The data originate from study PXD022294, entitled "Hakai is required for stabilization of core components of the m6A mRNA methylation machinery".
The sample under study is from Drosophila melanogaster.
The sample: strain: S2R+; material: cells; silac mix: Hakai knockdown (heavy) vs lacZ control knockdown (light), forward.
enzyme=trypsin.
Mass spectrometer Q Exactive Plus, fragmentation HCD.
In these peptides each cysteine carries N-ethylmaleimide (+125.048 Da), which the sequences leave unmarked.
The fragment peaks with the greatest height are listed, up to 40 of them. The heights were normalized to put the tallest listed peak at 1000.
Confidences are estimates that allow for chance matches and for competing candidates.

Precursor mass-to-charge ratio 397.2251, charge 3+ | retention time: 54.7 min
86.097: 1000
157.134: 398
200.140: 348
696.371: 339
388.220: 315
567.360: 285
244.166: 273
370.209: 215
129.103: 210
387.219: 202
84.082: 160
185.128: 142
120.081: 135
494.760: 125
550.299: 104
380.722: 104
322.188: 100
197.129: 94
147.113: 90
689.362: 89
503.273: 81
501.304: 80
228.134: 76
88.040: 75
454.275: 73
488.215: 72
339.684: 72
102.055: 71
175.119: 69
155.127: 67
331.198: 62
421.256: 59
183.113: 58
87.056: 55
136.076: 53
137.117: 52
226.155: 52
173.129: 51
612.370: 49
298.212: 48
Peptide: AIKDFNIGSPK
Estimated probability: 99%
Chemical formula: C54H88N14O16
Precursor mass error: +2.7 ppm
Bond coverage: 6 of 10
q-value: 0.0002
Protein's organism: Drosophila melanogaster
Observed mass: 1188.653 Da
Order taken from the database: A1-I2, K3-N6
Peak annotations:
mz,ion
147.11,y1
244.17,y2
331.20,y3
388.22,y4
501.30,y5
503.27,y9++
185.13,b2
689.36,b6
129.10,y1-H2O
226.16,y2-H2O
370.21,y4-H2O
494.76,y9-NH3++
157.13,a2
200.14,NI-CO internal
228.13,NI internal
84.08,immonium K-NH3
86.10,immonium L/I
87.06,immonium N
88.04,immonium D
120.08,immonium F